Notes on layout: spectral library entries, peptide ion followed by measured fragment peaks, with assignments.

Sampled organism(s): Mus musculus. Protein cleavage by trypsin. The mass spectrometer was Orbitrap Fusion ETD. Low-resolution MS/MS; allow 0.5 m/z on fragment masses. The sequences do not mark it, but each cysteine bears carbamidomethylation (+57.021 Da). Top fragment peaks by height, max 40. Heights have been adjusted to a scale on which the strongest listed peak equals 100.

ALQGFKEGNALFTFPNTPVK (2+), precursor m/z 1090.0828
655.3 : 100 [y_6], 1050.6 : 88 [y_9], 1143.3 : 76, 1405.7 : 73 [y_13], 1142.3 : 70
1524.8 : 66 [b_14], 1163.6 : 60 [y_10], 1054.3 : 59, 1534.8 : 57 [y_14], 903.4 : 52 [y_8]
1066.4 : 50, 1055.4 : 49, 1072.6 : 45, 802.5 : 45 [y_7], 1071.7 : 44
989.6 : 42, 1058.8 : 41, 1051.6 : 39 [y_9 13C], 1535.8 : 38 [y_14 13C], 1068.3 : 38
1036.2 : 35, 1406.7 : 35 [y_13 13C], 1234.7 : 32 [y_11], 1276.6 : 32 [b_12], 1038.2 : 31
1046.4 : 31, 1057.2 : 31, 1045.5 : 31, 1059.7 : 30, 1063.7 : 30
1164.7 : 29 [y_10 13C], 756.3 : 29 [b_7-H2O], 1032.6 : 29 [y_9-H2O], 934.2 : 28 [y_17++], 1525.8 : 28 [b_14 13C]
853.7 : 28, 774.2 : 28 [b_7], 1061.7 : 27, 1129.3 : 27, 1230.1 : 27
Assignment confidence: 0.99